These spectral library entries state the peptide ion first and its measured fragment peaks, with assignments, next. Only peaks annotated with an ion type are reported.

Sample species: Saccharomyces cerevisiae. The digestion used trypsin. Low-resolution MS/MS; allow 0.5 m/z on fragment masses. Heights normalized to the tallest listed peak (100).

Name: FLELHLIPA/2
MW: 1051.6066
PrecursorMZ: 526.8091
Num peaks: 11
233.2 14 a2
390.2 11 b3
413.3 9 y4
612.4 8 a5
640.4 46 b5
641.4 11 b5+i
725.5 19 a6
753.5 100 b6
754.5 19 b6+i
866.5 39 b7
867.5 6 b7+i
Match probability: 85%